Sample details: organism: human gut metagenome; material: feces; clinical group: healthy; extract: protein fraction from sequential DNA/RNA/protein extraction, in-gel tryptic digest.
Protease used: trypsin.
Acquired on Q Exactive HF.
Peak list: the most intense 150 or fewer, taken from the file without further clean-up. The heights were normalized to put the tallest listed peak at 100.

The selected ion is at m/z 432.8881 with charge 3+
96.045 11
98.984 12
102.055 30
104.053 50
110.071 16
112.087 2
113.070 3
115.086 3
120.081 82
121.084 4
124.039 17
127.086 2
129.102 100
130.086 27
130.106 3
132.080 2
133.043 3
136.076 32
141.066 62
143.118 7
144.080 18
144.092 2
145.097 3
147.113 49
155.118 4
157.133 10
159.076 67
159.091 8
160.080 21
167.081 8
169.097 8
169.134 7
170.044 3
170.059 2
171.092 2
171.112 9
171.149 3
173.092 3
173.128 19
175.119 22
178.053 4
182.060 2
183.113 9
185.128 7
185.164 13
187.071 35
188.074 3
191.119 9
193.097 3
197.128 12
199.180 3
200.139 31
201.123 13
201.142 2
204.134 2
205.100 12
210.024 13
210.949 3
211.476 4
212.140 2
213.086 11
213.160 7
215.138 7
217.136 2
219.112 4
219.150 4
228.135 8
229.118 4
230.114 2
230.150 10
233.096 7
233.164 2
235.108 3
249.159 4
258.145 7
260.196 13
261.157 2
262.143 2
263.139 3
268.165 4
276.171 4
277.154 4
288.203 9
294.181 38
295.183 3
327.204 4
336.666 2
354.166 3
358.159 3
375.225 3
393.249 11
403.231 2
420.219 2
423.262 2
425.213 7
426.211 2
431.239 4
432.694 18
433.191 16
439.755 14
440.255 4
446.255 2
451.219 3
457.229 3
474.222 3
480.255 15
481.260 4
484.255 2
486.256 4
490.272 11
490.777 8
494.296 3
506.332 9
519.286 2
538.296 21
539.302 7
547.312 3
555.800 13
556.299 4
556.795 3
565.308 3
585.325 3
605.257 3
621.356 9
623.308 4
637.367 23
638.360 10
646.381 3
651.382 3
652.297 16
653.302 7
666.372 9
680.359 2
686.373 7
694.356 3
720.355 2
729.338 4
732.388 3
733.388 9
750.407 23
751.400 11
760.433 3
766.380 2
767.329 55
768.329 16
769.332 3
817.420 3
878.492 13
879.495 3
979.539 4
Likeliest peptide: GEMTKEDLVFK
Match confidence: firm, 99%
Modifications: none
Molecular formula: C57H93N13O19S
Theoretical neutral mass: 1295.6431 Da
Explained intensity: 44%
Cleavages seen: 9 of 10
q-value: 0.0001
Measured neutral mass: 1295.642 Da
Order taken from the database: G1-E2
Interpreted peaks:
129.102,y1-H2O
120.081,immonium F
159.076,a2
104.053,immonium M
147.113,y1
294.181,y2
187.071,b2
102.055,immonium E
130.086,y1-NH3
750.407,y6
160.080,a2 isotope
439.755,y7²⁺
878.492,y7
555.800,y9²⁺
197.128,y3²⁺
393.249,y3
490.272,y8²⁺
733.388,y6-NH3
621.356,y5
506.332,y4
490.777,y8²⁺ isotope
556.299,y9²⁺ isotope
979.539,y8
440.255,y7²⁺ isotope
431.239,y7-NH3²⁺
121.084,immonium F isotope
277.154,y2-NH3
276.171,y2-H2O
486.256,internal KEDL
732.388,y6-H2O
457.229,internal EDLV
474.222,internal TKED
879.495,y7 isotope
358.159,internal EDL
295.183,y2 isotope
188.074,b2 isotope
130.106,y1-H2O isotope